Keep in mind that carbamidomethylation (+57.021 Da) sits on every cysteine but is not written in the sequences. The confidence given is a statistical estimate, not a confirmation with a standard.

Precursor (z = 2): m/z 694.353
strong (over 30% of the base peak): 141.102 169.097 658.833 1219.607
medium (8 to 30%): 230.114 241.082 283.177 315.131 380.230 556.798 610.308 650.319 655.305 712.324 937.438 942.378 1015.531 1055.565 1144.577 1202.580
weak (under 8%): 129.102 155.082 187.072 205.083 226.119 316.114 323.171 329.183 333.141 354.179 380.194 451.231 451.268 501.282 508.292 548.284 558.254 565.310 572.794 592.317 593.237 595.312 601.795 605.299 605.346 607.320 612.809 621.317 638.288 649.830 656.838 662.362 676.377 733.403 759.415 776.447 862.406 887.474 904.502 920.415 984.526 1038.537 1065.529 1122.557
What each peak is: {"y2": 205.083, "y3": 333.141, "y5": 558.254, "y6": 655.305, "y7": 712.324, "y9": 937.438, "y10": 1065.529, "y11": 1122.557, "y12": 1219.607, "y12(2+)": 610.308, "y13(2+)": 658.833, "b2": 169.097, "b4": 323.171, "b5": 451.268, "b7": 676.377, "b8": 733.403, "b11": 1055.565, "b12(2+)": 592.317, "b13(2+)": 656.838, "y2-18": 187.072, "y3-18": 315.131, "y3-17": 316.114, "y9-17": 920.415, "y12-17": 1202.580, "y12-17(2+)": 601.795, "y13-18(2+)": 649.830, "y13-17(2+)": 650.319, "b11-17": 1038.537, "a2": 141.102, "internal PG": 155.082, "internal PQ": 226.119, "internal PGK": 283.177, "internal PQQ": 354.179, "internal PQGP": 380.194, "internal PPGK": 380.230, "internal PPQQ": 451.231, "internal PGKPQ": 508.292, "internal PGKPQG": 565.310}
Candidate peptides:
  APPGKPQGPPQQEG	99%
Share of listed intensity explained: 78% | Bonds covered: 11 of 13 | Measured neutral mass: 1386.691 Da

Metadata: The biological material was derived from Homo sapiens. Sample conditions: material: stimulated saliva; extract: LysC and trypsin digest; method: nano-LC C18 reversed phase, Q Exactive HF, top12 DDA HCD. For these spectra the fragmentation method was HCD.